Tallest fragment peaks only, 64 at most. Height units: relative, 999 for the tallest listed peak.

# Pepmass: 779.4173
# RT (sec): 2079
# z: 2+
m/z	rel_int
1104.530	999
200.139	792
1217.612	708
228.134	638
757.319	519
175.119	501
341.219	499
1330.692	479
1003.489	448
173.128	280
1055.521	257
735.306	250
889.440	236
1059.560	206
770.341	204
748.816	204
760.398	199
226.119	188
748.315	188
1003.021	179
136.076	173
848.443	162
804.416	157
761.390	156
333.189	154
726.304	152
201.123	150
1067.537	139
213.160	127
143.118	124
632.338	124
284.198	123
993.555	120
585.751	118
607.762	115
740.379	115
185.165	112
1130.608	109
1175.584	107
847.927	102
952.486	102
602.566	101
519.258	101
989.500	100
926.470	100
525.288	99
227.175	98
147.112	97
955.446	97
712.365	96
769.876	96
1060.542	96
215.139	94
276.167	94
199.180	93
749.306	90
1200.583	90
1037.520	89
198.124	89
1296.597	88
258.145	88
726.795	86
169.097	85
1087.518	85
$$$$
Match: NILLTNEQLE[+57.0215]SAR
Posterior probability: 0.90
Alternative assignments: nothing close
Modified residues: carbamidomethylation on E10; Elemental formula: C65H112N20O24; Theoretical neutral mass: 1556.8158 Da; Precursor mass error: +2.7 ppm; Measured neutral mass: 1556.820 Da; Order taken from the database: N1-I2, S11-A12
Fragment assignments:
- y1, 175.119
- internal-IL-CO, 199.180
- a2, 200.139
- internal-LT, 215.139
- internal-IL, 227.175
- b2, 228.134
- y3, 333.189
- b3, 341.219
- y4, 519.258
- y5, 632.338
- y6, 760.398
- y7, 889.440
- y8, 1003.489
- y9, 1104.530
- y10-NH3, 1200.583
- y10, 1217.612
- y11, 1330.692

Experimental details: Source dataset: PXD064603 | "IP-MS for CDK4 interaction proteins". The sample originates from Homo sapiens. Recorded for this sample: strain: HEK-293T; material: cells; genotype: Flag-CDK4 overexpression; treatment: anti-Flag immunoprecipitation; time: 48 h after transfection; extract: Flag M2-agarose pull-down, SDS-PAGE. The digesting enzyme was trypsin. Precursors were fragmented using HCD; instrument: Orbitrap Fusion Lumos.